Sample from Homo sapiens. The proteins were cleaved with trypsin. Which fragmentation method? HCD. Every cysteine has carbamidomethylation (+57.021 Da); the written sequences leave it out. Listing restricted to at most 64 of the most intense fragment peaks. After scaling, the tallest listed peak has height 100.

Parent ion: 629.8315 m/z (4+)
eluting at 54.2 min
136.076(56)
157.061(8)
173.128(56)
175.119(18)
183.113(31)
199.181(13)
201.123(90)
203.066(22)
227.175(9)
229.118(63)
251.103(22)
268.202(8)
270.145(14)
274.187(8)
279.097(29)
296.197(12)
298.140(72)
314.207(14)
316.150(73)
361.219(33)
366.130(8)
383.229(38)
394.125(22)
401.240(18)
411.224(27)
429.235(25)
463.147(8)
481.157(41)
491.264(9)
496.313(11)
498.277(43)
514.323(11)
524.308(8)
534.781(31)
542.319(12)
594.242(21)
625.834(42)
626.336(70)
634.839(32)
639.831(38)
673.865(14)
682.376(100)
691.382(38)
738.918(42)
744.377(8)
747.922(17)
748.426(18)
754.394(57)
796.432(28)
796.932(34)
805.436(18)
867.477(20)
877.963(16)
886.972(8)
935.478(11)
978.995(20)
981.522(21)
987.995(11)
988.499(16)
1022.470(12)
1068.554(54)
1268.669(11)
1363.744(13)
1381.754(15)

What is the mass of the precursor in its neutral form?
First m/z − 1.00728, then × 4: 2515.297 Da.

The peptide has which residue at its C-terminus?
That is arginine (R).

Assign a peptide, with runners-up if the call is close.
LDSLLSDYDILSLSNIQQHSVR
Conf.: confident, 99%

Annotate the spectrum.
y12-H2O++ (682.376); a2 (201.123); b3 (316.150); b3-H2O (298.140); y5 (626.336); b2 (229.118); y6 (754.394); imm Y (136.076); y9 (1068.554); y4 (498.277); y13-H2O++ (738.918); y11-H2O++ (625.834); SDYD internal (481.157); y12++ (691.382); y14-H2O++ M+1 (796.932); y3 (361.219); y11++ (634.839); y9++ (534.781); DY internal (279.097); y14-H2O++ (796.432); b4-H2O (411.224); b4 (429.235); DS internal (203.066); DYD internal (394.125); DY-CO internal (251.103); y8 (981.522); y7 (867.477); y17-H2O++ (978.995); y1 (175.119); y13++ M+1 (748.426); a4 (401.240); y14++ (805.436); y13++ (747.922); y15-H2O++ (877.963); y17++ M+1 (988.499); y12 (1381.754); SLL internal (314.207); LL-CO internal (199.181); y12-H2O (1363.744); b9 (1022.470); b5 (542.319); SLL-H2O internal (296.197); y11 (1268.669); y17++ (987.995); y16-H2O++ (935.478); a5 (514.323); y8++ (491.264); LL internal (227.175); b5-H2O (524.308); SDY internal (366.130); y2 (274.187); y15++ (886.972); b7 (744.377)

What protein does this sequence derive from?
Disintegrin and metalloproteinase domain-containing protein 17 (ADAM17, P78536), residues 35 to 56.